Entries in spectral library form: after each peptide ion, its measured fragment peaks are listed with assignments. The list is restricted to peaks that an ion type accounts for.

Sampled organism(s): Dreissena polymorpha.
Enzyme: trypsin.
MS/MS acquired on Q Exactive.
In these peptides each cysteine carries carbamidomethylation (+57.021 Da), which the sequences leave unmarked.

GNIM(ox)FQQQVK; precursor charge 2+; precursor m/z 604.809
84.045/17 Q-NH3 immonium
84.081/47 K-NH3 immonium
86.097/78 L/I immonium
101.071/17 Q immonium
104.053/11 M immonium
120.081/52 F immonium
129.102/100 y1-H2O
130.086/27 y1-NH3
147.113/40 y1
155.045/10 b2-NH3
172.072/48 b2
200.138/5 int(NI-CO)
228.135/3 int(NI)
246.180/5 y2
257.125/9 int(QQ)
257.160/15 a3
268.127/5 b3-NH3
276.135/3 int(FQ)
285.156/17 b3
357.212/4 y3-NH3
374.237/8 y3
415.163/3 b4-NH3
485.273/10 y4-NH3
502.295/10 y4
572.807/3 precursor-CH4SO++
613.332/4 y5-NH3
630.363/6 y5
777.425/32 y6
860.460/17 y7-CH4SO
924.454/13 y7
Match probability: 99%

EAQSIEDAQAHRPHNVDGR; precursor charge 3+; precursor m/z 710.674
173.092/21 a2
173.128/10 int(SI-CO)
175.119/8 y1
183.077/25 b2-H2O
200.103/16 int(AQ)
201.087/4 b2
201.123/10 int(SI)
215.114/4 y2-NH3
232.140/100 y2
311.134/29 b3-H2O
329.144/8 b3
329.183/8 int(QSI)
398.165/14 b4-H2O
416.176/4 b4
446.235/3 y4
475.750/5 y8++
544.279/11 y9++
579.798/10 y10++
635.315/3 y11-NH3++
643.829/4 y11++
670.836/8 y12-NH3++
679.344/54 y12++
728.350/3 y13-NH3++
736.859/31 y13++
792.370/18 y14-H2O++
794.389/21 y7
801.380/72 y14++
857.921/44 y15++
892.925/12 y16-NH3++
901.439/69 y16++
956.963/4 y17-NH3++
957.471/8 y17-NH3++ 13C
965.470/8 y17++
1570.743/14 b14
Match probability: 99%

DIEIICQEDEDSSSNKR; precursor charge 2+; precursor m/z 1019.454
175.119/15 y1
201.123/41 a2
215.139/5 int(IE-CO)
229.118/44 b2
243.134/12 int(IE)
274.121/3 int(IC)
289.097/6 int(CQ)
330.166/2 a3
358.161/100 b3
443.250/4 a4
471.245/45 b4
504.288/6 y4
584.329/9 b5
591.323/3 y5
678.352/28 y6
719.282/3 y12-NH3++
727.797/13 y12++
784.331/10 y13++
793.380/10 y7
840.879/10 y14++
905.402/3 y15++
922.423/15 y8
1037.446/24 y9
1148.475/6 y10-H2O
1166.497/22 y10
1276.545/6 y11-H2O
1294.554/24 y11
1436.559/7 y12-H2O
1454.583/70 y12
1550.631/3 y13-NH3
1567.665/42 y13
1680.747/8 y14
Match probability: 99%

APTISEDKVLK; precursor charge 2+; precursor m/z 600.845
84.045/19 E-H2O immonium
84.081/92 K-NH3 immonium
86.097/58 L/I immonium
102.055/10 E immonium
129.102/100 y1-H2O
130.086/23 y1-NH3
141.102/58 a2
147.113/39 y1
169.097/42 b2
242.185/4 y2-H2O
252.134/27 b3-H2O
260.197/13 y2
270.146/38 b3
365.215/5 b4-H2O
460.202/5 int(SEDK)
487.359/12 y4
507.795/5 y9-H2O++
565.327/50 y10++
731.436/8 y6
818.461/76 y7
931.550/35 y8
1032.599/43 y9
Match probability: 99%

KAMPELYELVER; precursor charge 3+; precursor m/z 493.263
102.056/13 E immonium
112.088/3 R-NH3 immonium
136.076/100 Y immonium
158.093/7 y1-NH3
175.119/44 y1
185.166/6 int(LV-CO)
199.109/3 int(PE-CO)
201.124/15 int(VE-CO)
213.161/3 int(LV)
227.103/15 int(PE)
229.120/3 int(VE)
243.134/3 int(EL)
265.119/5 int(YE-CO)
287.136/8 y2-NH3
293.113/10 int(YE)
304.162/16 y2
313.170/9 b3-H2O
331.181/14 b3
340.188/17 int(PEL)
358.143/3 int(MPE)
386.204/3 y3-NH3
403.230/33 y3
406.198/3 int(ELY)
516.315/45 y4
557.277/22 b5
627.349/10 y5-H2O
642.364/3 a6
645.358/45 y5
652.351/3 b6-H2O
670.361/32 b6
790.412/2 y6-H2O
808.422/23 y6
833.424/8 b7
962.470/3 b8
Match probability: 99%